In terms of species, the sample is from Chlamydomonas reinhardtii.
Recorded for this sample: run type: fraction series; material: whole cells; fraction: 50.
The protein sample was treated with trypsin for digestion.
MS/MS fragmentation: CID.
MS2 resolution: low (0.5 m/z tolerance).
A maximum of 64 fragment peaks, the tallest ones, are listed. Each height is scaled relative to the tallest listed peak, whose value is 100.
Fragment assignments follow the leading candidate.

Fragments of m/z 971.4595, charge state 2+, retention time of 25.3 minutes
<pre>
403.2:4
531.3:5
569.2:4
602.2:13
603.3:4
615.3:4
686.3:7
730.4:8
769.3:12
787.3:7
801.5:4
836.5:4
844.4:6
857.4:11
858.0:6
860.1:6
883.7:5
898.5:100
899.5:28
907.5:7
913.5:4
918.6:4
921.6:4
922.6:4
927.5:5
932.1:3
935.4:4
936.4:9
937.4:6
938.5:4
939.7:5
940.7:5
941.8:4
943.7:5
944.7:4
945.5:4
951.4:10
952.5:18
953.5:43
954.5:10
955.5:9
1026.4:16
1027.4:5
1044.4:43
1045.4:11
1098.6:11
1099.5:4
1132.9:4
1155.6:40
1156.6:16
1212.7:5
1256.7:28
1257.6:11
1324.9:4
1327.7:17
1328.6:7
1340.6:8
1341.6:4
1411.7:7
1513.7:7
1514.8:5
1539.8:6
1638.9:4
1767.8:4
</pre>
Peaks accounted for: [(898.5, "y8"), (1044.4, "b11"), (1155.6, "y11"), (899.5, "y8 M+1"), (1256.7, "y12"), (952.5, "y9-NH3"), (1327.7, "y13"), (1026.4, "b11-H2O"), (1156.6, "y11 M+1"), (602.2, "y5"), (769.3, "b8-H2O"), (1045.4, "b11 M+1"), (1257.6, "y12 M+1"), (857.4, "y17^2"), (1098.6, "y10"), (951.4, "y9-H2O"), (1340.6, "b14"), (730.4, "y6"), (1411.7, "b15"), (686.3, "b7"), (787.3, "b8"), (1328.6, "y13 M+1"), (1513.7, "y15"), (844.4, "b9"), (1539.8, "b16"), (1514.8, "y15 M+1"), (1027.4, "b11-H2O M+1"), (531.3, "y4"), (1212.7, "b13"), (1767.8, "b18"), (1638.9, "b17"), (801.5, "y7"), (603.3, "y5 M+1"), (1099.5, "y10 M+1"), (1341.6, "b14 M+1"), (403.2, "y3"), (615.3, "b6")]
Sequence: VEAEGEATGEAPAQAQVER
Posterior probability: 0.99
Molecular formula: C79H128N24O33; Intensity explained: 74%; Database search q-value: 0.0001; Protein's organism: Chlamydomonas reinhardtii; Measured neutral mass: 1940.904 Da; Order not shown by the fragments: V1-E2, A3-E4, G5-E6, E10-A11